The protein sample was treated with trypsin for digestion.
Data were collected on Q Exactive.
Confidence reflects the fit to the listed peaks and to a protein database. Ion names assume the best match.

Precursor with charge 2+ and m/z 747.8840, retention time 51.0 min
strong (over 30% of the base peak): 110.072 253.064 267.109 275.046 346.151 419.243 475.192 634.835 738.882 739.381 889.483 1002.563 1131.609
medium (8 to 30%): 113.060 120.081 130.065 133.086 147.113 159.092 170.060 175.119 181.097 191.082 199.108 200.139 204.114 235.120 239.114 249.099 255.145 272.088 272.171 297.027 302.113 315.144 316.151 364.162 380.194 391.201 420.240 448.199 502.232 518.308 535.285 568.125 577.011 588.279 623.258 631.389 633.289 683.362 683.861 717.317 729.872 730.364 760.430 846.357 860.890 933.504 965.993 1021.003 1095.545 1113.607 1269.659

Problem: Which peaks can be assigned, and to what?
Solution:
ion	m/z
immonium H	110.072
immonium F	120.081
y(1)	175.119
a(2)	199.108
int PH	235.120
int HE-CO	239.114
int HE-H2O	249.099
y(2)-NH3	255.145
int HE	267.109
y(2)	272.171
b(3)-H2O	346.151
b(3)	364.162
int HEI	380.194
y(3)	419.243
b(4)-H2O	475.192
y(4)	518.308
b(5)-H2O	588.279
y(5)	631.389
y(10)++	634.835
y(11)++	683.362
y(11)++ isotope	683.861
b(6)-H2O	717.317
p-H2O++	738.882
p-NH3++	739.381
y(6)	760.430
b(7)-H2O	846.357
y(7)	889.483
y(8)	1002.563
y(9)-H2O	1113.607
y(9)	1131.609

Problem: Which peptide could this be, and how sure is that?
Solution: EPHEIEEIVFPR (99%)